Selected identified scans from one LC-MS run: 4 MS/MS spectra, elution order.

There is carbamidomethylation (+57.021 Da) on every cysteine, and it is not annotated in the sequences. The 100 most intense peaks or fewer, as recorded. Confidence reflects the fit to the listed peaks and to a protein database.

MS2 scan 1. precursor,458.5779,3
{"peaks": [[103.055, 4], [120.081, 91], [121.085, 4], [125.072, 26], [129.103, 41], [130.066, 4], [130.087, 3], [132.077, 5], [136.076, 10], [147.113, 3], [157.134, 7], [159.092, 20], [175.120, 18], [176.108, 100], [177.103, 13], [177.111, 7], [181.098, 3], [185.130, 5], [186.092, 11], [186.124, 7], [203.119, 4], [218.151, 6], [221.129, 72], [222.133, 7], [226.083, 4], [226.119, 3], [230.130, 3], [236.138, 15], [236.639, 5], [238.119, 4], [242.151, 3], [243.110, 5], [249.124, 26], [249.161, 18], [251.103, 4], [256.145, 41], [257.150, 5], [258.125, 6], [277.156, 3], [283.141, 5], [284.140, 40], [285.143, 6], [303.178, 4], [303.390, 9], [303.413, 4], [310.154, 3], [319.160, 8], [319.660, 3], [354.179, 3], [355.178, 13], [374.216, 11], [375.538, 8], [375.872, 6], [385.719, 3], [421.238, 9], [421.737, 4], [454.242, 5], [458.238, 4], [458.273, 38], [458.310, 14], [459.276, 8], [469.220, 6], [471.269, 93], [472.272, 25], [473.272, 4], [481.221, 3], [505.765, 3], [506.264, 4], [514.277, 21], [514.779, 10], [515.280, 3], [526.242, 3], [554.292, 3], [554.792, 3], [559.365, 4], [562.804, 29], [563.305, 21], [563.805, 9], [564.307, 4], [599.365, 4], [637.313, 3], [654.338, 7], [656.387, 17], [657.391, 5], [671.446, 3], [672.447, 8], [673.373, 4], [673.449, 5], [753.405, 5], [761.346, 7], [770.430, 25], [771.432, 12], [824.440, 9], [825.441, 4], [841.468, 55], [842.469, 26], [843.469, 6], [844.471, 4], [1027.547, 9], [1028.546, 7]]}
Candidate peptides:
  FTPWANGKPAQR as its M+1 isotope - 0.99
Backbone bonds with an ion: 10 of 11
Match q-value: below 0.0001
Source protein: Protein stunted (sun, Q9VXN2)
Observed mass: 1372.712 Da (M+1 peak)
Order not fixed by the main ion series: F1-T2
Peak identities: {"175.120": "y1", "303.178": "y2", "374.216": "y3", "471.269": "y4", "236.138": "y4++", "599.365": "y5", "656.387": "y6", "770.430": "y7", "385.719": "y7++", "841.468": "y8", "421.238": "y8++", "1027.547": "y9", "514.277": "y9++", "562.804": "y10++", "375.538": "y10+++", "249.124": "b2", "454.242": "y4-NH3", "753.405": "y7-NH3", "824.440": "y8-NH3", "505.765": "y9-NH3++", "554.292": "y10-NH3++", "221.129": "a2", "186.124": "internal-GK", "230.130": "internal-WA-CO", "243.110": "internal-ANG", "256.145": "internal-PW-CO", "258.125": "internal-WA", "284.140": "internal-PW", "355.178": "internal-PWA", "469.220": "internal-PWAN", "526.242": "internal-PWANG", "654.338": "internal-PWANGK", "120.081": "F immonium", "159.092": "W immonium", "121.085": "F immonium isotope", "222.133": "a2 isotope", "236.639": "y4++ isotope", "257.150": "internal-PW-CO isotope", "285.143": "internal-PW isotope", "375.872": "y10+++ isotope", "421.737": "y8++ isotope", "472.272": "y4 isotope", "473.272": "y4 2nd isotope", "506.264": "y9-NH3++ isotope", "514.779": "y9++ isotope", "515.280": "y9++ 2nd isotope", "554.792": "y10-NH3++ isotope", "563.305": "y10++ isotope", "563.805": "y10++ 2nd isotope", "564.307": "y10++ 3rd isotope", "657.391": "y6 isotope", "771.432": "y7 isotope", "825.441": "y8-NH3 isotope", "842.469": "y8 isotope", "843.469": "y8 2nd isotope", "844.471": "y8 3rd isotope", "1028.546": "y9 isotope"}

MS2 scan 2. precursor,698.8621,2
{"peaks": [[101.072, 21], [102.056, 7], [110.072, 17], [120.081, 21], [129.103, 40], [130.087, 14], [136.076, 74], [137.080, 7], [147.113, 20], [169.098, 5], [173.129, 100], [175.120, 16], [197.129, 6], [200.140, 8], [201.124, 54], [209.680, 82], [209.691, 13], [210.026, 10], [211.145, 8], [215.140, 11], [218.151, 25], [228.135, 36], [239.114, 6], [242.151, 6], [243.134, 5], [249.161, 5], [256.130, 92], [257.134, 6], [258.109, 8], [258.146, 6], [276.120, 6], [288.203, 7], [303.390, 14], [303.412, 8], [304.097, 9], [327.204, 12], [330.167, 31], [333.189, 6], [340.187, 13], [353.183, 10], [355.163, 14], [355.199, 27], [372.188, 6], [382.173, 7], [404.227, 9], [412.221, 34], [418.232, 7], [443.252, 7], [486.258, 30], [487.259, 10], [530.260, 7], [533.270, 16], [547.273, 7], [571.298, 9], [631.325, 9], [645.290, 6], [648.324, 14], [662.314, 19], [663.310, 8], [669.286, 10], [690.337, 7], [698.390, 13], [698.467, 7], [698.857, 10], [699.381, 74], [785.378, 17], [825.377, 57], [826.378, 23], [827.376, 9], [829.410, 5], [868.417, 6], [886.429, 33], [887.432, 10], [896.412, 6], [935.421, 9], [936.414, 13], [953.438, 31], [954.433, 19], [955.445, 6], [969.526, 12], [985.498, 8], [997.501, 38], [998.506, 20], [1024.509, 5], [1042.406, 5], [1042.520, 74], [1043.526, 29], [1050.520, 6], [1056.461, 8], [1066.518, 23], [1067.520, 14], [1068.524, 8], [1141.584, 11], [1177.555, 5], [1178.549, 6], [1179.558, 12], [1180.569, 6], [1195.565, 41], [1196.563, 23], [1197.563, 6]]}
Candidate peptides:
  [+27.9949]-NLVGVTHTEAEAK - 0.90
Backbone bonds with an ion: 11 of 12
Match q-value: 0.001
Source protein: Cytochrome c1, heme protein, mitochondrial (Cyt-c1, Q9VRL0)
Observed mass: 1395.710 Da
Order not fixed by the main ion series: N1-L2
Peak identities: {"147.113": "y1", "218.151": "y2", "418.232": "y4", "547.273": "y5", "648.324": "y6", "785.378": "y7", "886.429": "y8", "985.498": "y9", "1042.520": "y10", "1141.584": "y11", "571.298": "y11++", "256.130": "b2", "355.199": "b3", "412.221": "b4", "1050.520": "b10", "1179.558": "b11", "129.103": "y1-H2O", "130.087": "y1-NH3", "200.140": "y2-H2O", "201.124": "y2-NH3", "330.167": "y3-NH3", "868.417": "y8-H2O", "1024.509": "y10-H2O", "228.135": "a2", "327.204": "a3", "698.857": "precursor++", "258.146": "internal-GVT", "102.056": "E immonium", "110.072": "H immonium", "257.134": "b2 isotope", "887.432": "y8 isotope", "1043.526": "y10 isotope", "1180.569": "b11 isotope"}

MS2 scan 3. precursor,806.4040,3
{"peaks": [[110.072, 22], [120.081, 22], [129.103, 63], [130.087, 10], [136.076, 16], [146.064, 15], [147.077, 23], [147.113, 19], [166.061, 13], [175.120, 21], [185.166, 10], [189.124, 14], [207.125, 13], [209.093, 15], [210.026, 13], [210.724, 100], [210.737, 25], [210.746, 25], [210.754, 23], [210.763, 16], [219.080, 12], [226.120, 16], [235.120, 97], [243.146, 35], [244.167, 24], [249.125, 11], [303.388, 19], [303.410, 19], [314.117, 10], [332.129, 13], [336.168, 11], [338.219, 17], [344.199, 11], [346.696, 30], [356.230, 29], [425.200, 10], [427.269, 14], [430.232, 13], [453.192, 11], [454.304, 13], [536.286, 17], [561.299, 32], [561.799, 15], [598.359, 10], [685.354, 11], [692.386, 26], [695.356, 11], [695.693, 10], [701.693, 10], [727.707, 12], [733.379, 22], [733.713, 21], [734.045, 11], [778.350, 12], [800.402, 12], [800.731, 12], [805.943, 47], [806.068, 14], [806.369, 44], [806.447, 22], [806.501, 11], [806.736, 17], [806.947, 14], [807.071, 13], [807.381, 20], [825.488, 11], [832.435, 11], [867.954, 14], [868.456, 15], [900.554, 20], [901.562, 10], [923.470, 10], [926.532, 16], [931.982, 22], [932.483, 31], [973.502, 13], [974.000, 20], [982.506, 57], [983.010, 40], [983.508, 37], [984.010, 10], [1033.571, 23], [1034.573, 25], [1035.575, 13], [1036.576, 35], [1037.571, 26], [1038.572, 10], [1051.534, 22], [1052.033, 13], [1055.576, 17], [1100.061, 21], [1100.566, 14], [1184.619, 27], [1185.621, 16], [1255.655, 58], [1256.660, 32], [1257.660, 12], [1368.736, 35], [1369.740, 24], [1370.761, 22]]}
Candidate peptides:
  MSPHTQAQVISDKWDRPYTR as its M+1 isotope - 0.99
Backbone bonds with an ion: 9 of 19
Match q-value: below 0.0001
Source protein: Glycine cleavage system P protein (Gldc, Q9VH09)
Observed mass: 2416.190 Da (M+1 peak)
Order not fixed by the main ion series: M1-S2, P3-H4, Q8-D12, K13-D15, P17-T19
Peak identities: {"175.120": "y1", "536.286": "y4", "692.386": "y5", "346.696": "y5++", "561.299": "y8++", "832.435": "y13++", "867.954": "y14++", "931.982": "y15++", "982.506": "y16++", "733.379": "y18+++", "219.080": "b2", "453.192": "b4", "923.470": "y15-NH3++", "973.502": "y16-H2O++", "974.000": "y16-NH3++", "425.200": "a4", "806.068": "precursor+++", "336.168": "internal-PHT", "110.072": "H immonium", "136.076": "Y immonium", "561.799": "y8++ isotope", "733.713": "y18+++ isotope", "734.045": "y18+++ 2nd isotope", "868.456": "y14++ isotope", "932.483": "y15++ isotope", "983.010": "y16++ isotope", "983.508": "y16++ 2nd isotope", "984.010": "y16++ 3rd isotope"}

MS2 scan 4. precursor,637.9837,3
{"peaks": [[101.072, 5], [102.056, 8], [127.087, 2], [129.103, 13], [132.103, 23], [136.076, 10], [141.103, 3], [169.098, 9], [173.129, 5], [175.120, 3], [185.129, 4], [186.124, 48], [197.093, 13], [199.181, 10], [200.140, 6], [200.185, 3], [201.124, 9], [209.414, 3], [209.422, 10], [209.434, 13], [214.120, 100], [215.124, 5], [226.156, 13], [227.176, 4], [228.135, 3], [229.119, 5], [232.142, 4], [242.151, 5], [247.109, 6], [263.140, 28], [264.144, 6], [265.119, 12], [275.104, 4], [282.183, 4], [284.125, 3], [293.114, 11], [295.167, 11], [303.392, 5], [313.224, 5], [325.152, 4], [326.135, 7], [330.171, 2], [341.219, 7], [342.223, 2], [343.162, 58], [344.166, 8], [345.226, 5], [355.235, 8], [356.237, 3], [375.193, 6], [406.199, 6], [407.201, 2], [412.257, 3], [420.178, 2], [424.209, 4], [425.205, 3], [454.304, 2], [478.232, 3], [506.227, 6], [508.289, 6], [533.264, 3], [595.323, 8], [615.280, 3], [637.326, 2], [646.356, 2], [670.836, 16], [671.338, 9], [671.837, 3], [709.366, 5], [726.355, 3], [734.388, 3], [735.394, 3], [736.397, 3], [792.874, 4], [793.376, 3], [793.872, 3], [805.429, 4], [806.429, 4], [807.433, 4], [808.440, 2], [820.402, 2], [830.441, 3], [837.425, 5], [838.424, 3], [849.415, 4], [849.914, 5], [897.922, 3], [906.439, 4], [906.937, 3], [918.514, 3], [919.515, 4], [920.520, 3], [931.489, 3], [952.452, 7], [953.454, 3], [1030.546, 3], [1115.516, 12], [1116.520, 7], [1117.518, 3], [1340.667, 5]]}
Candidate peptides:
  VNIDEPKYDQNSYLGR as its M+1 isotope - 0.99
Backbone bonds with an ion: 13 of 15
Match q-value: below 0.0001
Source protein: Sideroflexin-1-3 (Sfxn1-3, Q9VN13)
Observed mass: 1910.929 Da (M+1 peak)
Order not fixed by the main ion series: D4-E5, P6-K7
Peak identities: {"175.120": "y1", "232.142": "y2", "345.226": "y3", "508.289": "y4", "595.323": "y5", "709.366": "y6", "837.425": "y7", "952.452": "y8", "1115.516": "y9", "1340.667": "y11", "670.836": "y11++", "792.874": "y13++", "849.415": "y14++", "906.439": "y15++", "214.120": "b2", "820.402": "y7-NH3", "726.355": "y12-H2O++", "897.922": "y15-NH3++", "197.093": "b2-NH3", "425.205": "b4-NH3", "186.124": "a2", "343.162": "internal-NID", "478.232": "internal-NSYL", "101.072": "Q immonium", "102.056": "E immonium", "136.076": "Y immonium", "215.124": "b2 isotope", "344.166": "internal-NID isotope", "671.338": "y11++ isotope", "671.837": "y11++ 2nd isotope", "793.376": "y13++ isotope", "793.872": "y13++ 2nd isotope", "838.424": "y7 isotope", "849.914": "y14++ isotope", "906.937": "y15++ isotope", "953.454": "y8 isotope", "1116.520": "y9 isotope", "1117.518": "y9 2nd isotope"}

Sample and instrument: Species of origin: Drosophila melanogaster. Proteolytic enzyme: trypsin. Acquired with HCD fragmentation.